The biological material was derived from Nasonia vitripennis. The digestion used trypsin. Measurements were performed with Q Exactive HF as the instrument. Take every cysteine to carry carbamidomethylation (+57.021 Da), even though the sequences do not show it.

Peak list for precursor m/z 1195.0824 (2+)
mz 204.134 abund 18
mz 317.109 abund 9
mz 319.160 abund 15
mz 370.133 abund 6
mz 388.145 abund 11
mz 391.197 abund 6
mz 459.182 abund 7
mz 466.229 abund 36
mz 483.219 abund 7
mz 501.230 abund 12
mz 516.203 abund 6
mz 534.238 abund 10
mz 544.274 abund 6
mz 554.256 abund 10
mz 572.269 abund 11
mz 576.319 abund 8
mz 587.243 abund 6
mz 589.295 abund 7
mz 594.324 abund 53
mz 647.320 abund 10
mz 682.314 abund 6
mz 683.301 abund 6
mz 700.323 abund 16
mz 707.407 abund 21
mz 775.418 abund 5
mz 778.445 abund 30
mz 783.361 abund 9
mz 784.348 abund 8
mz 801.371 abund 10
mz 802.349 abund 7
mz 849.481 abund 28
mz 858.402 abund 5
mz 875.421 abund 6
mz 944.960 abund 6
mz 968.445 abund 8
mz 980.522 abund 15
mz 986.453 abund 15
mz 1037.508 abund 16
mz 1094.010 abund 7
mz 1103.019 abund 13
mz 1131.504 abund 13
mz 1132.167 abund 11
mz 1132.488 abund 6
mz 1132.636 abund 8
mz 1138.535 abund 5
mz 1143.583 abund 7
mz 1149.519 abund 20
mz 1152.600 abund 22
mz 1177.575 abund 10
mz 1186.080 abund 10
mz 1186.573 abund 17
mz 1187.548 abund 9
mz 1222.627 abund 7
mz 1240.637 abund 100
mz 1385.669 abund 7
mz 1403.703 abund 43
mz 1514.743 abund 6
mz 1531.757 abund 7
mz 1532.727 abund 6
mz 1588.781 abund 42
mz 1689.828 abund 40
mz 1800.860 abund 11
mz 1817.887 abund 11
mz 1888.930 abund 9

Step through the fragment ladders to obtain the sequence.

Precursor m/z = 1195.0824, charge = 2+, neutral mass = 2388.150 Da.

y ladder from the C-terminus, baseline water + proton = 19.018:
y2 204.134: +185.116 = a gap that fits G + K (order open)
y3 319.160: +115.026 = D
y4 466.229: +147.069 = F
y5 594.324: +128.095 = K
y6 707.407: +113.083 = L/I
y7 778.445: +71.038 = A
y8 849.481: +71.036 = A
y9 980.522: +131.041 = M
y10 1143.583: +163.061 = Y
y11 1240.637: +97.054 = P
y12 1403.703: +163.066 = Y
y13 1531.757: +128.054 = Q
y14 1588.781: +57.024 = G
y15 1689.828: +101.047 = T
y16 1817.887: +128.059 = Q
y17 1888.930: +71.043 = A
End of the y ladder to MH+: 500.23 = a gap of unknown composition

The b ladder begins at 1.007 (a proton) and is read from the N-terminus:
b? 501.230: +500.223 = a gap of unknown composition
b? 572.269: +71.039 = A
b? 700.323: +128.054 = Q
b? 801.371: +101.048 = T
b? 858.402: +57.031 = G
b? 986.453: +128.051 = Q
b? 1149.519: +163.066 = Y

Putting the steps together: [gap 500.223]AQTGQYPYMAALKFD[gap 185.116]. This is not a full sequence. Each L may be isoleucine.

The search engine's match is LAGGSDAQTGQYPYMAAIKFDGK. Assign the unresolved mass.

LAGGSD accounts for the 500.223 gap (calc. 500.223).
GK accounts for the 185.116 gap (calc. 185.116).
Calculated mass 2388.142 Da; observed 2388.150 Da.

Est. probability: 0.99
Labelled peaks: 1240.637 y11, 594.324 y5, 1403.703 y12, 1588.781 y14, 1689.828 y15, 466.229 y4, 778.445 y7, 849.481 y8, 707.407 y6, 1149.519 b12, 204.134 y2, 1186.573 precursor-NH3++, 700.323 b8, 980.522 y9, 986.453 b11, 319.160 y3, 1103.019 y21++, 1131.504 b12-H2O, 501.230 b6, 1800.860 y16-NH3, 1817.887 y16, 572.269 b7, 554.256 b7-H2O, 801.371 b9, 647.320 int PYMAAI, 1186.080 precursor-H2O++, 534.238 int PYMAA, 317.109 int GGSD, 1888.930 y17, 783.361 b9-H2O, 576.319 y5-H2O, 968.445 b11-H2O, 784.348 b9-NH3, 1094.010 y21-H2O++, 1222.627 y11-H2O, 1531.757 y13, 483.219 b6-H2O, 1143.583 y10, 682.314 b8-H2O, 544.274 a7, 683.301 b8-NH3, 1132.488 b12-NH3, 391.197 int KFD, 944.960 y17++, 1514.743 y13-NH3, 1138.535 y22++, 858.402 b10